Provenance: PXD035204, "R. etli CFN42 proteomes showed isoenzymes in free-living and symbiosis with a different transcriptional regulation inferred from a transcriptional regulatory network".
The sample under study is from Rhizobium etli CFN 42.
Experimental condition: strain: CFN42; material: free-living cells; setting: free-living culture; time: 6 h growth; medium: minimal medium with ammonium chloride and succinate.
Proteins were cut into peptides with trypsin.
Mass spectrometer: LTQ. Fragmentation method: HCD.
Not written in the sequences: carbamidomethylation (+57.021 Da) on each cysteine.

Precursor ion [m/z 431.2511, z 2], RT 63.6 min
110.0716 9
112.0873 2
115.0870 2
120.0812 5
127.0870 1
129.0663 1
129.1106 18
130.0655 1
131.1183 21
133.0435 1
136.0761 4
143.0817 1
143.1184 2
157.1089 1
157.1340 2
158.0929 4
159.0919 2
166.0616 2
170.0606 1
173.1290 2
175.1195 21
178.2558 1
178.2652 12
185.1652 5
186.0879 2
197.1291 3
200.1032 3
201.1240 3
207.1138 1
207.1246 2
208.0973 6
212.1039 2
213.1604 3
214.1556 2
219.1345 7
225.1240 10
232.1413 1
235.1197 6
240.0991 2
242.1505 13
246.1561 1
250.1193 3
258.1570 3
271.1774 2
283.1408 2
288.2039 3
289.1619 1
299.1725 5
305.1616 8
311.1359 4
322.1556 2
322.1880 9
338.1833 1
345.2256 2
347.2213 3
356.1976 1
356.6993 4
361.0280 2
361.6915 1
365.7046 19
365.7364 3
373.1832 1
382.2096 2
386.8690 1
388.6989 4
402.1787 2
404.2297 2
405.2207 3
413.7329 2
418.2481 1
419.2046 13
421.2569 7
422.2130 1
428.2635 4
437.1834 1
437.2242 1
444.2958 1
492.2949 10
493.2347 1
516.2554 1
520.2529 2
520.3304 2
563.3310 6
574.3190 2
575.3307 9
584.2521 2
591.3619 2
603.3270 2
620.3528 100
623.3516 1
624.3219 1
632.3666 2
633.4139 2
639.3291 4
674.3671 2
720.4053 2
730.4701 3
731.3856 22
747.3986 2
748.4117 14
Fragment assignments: 112.09 [imm(R-NH3)], 115.09 [int. AA-CO], 120.08 [imm(F)], 129.07 [int. GA], 143.08 [int. AA], 157.11 [y1-H2O], 158.09 [y1-NH3], 175.12 [y1], 186.09 [int. QG], 200.10 [int. GAA], 214.16 [a2], 225.12 [b2-NH3], 242.15 [b2], 271.18 [a3], 299.17 [b3], 305.16 [y2-NH3], 322.19 [y2], 404.23 [y3-NH3], 421.26 [y3], 492.29 [y4], 563.33 [y5], 603.33 [y6-NH3], 620.35 [y6], 731.39 [y7-NH3], 748.41 [y7]
Sequence: LQGAAVFR
Confidence: 0.99
Next best: none in contention
PTMs: none; Precursor error: +0.9 ppm; Intensity explained: 50%; Bond coverage: 7 of 7; Protein match: Dihydropteroate synthase (folP, Q2K7S0); Observed mass: 860.488 Da; Order taken from the database: none